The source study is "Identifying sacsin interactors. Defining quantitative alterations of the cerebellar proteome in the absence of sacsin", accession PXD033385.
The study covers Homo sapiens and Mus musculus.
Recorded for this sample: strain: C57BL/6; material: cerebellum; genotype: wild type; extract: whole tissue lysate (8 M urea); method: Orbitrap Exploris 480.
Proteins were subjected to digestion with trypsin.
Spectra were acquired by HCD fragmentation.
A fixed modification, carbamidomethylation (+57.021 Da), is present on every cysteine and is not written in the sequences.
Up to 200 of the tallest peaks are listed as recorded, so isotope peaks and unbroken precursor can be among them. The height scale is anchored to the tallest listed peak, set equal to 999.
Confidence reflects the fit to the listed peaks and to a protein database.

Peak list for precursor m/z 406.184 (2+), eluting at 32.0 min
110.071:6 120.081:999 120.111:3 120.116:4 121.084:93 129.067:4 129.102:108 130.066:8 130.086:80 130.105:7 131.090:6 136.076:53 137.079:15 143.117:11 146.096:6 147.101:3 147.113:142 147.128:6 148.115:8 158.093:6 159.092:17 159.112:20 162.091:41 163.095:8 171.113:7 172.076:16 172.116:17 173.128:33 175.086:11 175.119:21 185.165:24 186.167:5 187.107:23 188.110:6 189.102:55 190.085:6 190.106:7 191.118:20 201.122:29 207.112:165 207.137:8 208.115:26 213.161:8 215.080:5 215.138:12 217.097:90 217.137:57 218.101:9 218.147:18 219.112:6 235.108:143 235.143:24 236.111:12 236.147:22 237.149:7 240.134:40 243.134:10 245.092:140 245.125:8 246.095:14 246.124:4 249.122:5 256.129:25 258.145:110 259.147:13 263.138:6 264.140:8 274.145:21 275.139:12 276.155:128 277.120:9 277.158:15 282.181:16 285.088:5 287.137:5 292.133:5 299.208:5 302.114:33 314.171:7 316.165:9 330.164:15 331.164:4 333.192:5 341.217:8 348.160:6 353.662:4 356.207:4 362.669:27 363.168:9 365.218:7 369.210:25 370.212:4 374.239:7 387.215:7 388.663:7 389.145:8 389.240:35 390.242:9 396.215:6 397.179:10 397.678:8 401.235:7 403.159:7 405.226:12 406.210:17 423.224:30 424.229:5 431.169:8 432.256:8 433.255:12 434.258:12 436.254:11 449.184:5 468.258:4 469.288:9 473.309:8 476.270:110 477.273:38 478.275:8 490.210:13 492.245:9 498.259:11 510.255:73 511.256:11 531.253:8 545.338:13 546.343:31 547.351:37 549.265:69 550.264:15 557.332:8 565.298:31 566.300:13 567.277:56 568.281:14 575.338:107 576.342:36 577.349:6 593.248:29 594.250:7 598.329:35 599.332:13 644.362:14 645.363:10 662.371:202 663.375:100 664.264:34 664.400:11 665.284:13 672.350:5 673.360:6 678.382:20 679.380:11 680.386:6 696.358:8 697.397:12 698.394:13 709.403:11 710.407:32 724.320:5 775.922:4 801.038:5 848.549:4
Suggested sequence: D(-18.01)FGSFEK
Assignment confidence: 90%
Modifications: dehydration on D1 | Formula: C38H50N8O12 | Calculated monoisotopic mass: 810.3548 Da | Matched intensity: 55% | Order not fixed by the main ion series: D1-F2
Ions assigned: 120.081 = imm. F; 121.084 = imm. F isotope; 129.102 = y_1-H2O; 130.086 = y_1-NH3; 130.105 = y_1-H2O isotope; 131.090 = y_1-NH3 isotope; 147.113 = y_1; 148.115 = y_1 isotope; 207.112 = internal SF-CO; 208.115 = internal SF-CO isotope; 217.097 = a_2; 218.101 = a_2 isotope; 235.108 = internal SF; 236.111 = internal SF isotope; 245.092 = b_2; 246.095 = b_2 isotope; 249.122 = internal FE-CO; 258.145 = y_2-H2O; 259.147 = y_2-H2O isotope; 275.139 = y_5-H2O++; 276.155 = y_2; 277.120 = internal FE; 277.158 = y_2 isotope; 302.114 = b_3; 389.145 = b_4; 397.179 = prec-H2O++; 397.678 = prec-H2O++ isotope; 423.224 = y_3; 424.229 = y_3 isotope; 492.245 = y_4-H2O; 510.255 = y_4; 511.256 = y_4 isotope; 549.265 = y_5-H2O; 550.264 = y_5-H2O isotope; 567.277 = y_5; 568.281 = y_5 isotope